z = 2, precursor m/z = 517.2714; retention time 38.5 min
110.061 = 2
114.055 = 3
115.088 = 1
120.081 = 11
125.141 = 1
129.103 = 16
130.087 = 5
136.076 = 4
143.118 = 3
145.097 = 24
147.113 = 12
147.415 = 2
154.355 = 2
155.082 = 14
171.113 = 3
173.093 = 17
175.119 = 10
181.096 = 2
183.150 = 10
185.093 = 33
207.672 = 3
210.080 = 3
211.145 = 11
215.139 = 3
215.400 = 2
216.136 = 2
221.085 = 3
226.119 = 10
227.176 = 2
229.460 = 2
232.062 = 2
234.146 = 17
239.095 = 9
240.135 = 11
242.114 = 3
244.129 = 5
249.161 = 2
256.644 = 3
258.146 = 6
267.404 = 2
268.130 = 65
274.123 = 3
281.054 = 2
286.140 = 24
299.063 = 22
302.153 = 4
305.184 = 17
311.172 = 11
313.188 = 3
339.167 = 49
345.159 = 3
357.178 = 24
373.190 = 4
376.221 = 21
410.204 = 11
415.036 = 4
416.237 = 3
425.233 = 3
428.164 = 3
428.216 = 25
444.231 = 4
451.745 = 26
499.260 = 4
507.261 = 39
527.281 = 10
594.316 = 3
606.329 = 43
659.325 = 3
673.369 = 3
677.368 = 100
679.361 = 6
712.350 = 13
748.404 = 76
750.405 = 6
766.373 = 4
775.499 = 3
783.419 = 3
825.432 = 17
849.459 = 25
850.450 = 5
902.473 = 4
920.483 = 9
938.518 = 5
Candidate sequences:
1. (ac)-AATAAVMAASK, probability 99%
Modified residues: acetylation on the N-terminus
Calculated monoisotopic mass: 1032.5274 Da
Cleavages seen: 10 of 10
Protein's organism: Homo sapiens
Annotation: 147.113 (y1), 234.146 (y2), 305.184 (y3), 376.221 (y4), 507.261 (y5), 606.329 (y6), 677.368 (y7), 748.404 (y8), 849.459 (y9), 425.233 (y9^2), 920.483 (y10), 114.055 (b1), 185.093 (b2), 286.140 (b3), 357.178 (b4), 428.216 (b5), 527.281 (b6), 129.103 (y1-H2O), 130.087 (y1-NH3), 216.136 (y2-H2O), 902.473 (y10-H2O), 451.745 (y10-H2O^2), 268.130 (b3-H2O), 339.167 (b4-H2O), 410.204 (b5-H2O), 258.146 (a3), 143.118 (int(AV-CO)), 145.097 (int(AT-CO)), 155.082 (int(AT-H2O)), 171.113 (int(AV)), 173.093 (int(AT)), 226.119 (int(ATA-H2O)), 244.129 (int(ATA)), 274.123 (int(MAA)), 302.153 (int(AVM)), 373.190 (int(AAVM))

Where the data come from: This sample is of Homo sapiens origin. Spectra were acquired by HCD fragmentation.